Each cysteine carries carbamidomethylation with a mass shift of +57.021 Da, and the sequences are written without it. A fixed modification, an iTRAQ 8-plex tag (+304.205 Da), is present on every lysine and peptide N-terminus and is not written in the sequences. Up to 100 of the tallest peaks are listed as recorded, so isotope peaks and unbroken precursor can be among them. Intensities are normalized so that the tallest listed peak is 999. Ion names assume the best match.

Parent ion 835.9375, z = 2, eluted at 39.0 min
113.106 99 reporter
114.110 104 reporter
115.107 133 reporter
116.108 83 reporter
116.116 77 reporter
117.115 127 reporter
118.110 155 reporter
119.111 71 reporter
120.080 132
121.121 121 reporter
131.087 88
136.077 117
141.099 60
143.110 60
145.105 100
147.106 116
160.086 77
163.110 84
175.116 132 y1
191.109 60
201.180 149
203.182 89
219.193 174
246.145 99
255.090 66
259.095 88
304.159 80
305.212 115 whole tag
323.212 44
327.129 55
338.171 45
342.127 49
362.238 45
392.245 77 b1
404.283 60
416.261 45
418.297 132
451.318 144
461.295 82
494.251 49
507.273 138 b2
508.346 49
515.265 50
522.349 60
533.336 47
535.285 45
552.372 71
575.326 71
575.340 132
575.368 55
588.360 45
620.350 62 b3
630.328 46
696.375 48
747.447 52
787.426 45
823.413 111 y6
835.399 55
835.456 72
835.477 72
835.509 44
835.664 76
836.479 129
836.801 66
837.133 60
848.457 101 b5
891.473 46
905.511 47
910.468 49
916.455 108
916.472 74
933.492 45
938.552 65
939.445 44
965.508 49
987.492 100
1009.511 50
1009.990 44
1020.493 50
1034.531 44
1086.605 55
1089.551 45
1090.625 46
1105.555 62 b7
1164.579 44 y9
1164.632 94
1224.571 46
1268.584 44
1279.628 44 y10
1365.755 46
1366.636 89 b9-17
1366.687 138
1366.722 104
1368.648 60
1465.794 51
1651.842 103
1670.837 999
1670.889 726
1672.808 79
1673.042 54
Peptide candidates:
#1 SDLLDQEFMLR (prob. 0.90)
Modified residues: only the fixed ones
Error: -2.8 ppm
Explained intensity: 21%
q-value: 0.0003
Observed mass: 1669.860 Da
Order taken from the database: L4-D5, Q6-E7, F8-L10

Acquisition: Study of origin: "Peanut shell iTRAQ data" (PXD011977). The biological material was derived from Arachis hypogaea. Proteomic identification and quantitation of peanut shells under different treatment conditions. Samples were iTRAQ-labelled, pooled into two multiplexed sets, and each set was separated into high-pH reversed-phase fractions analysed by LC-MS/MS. Recorded for this sample: run type: fraction series; material: shell; extract: high-pH reversed-phase peptide fraction; itraq channels: mixed treatment conditions. Protease used: trypsin. Instrument of acquisition: TripleTOF 5600.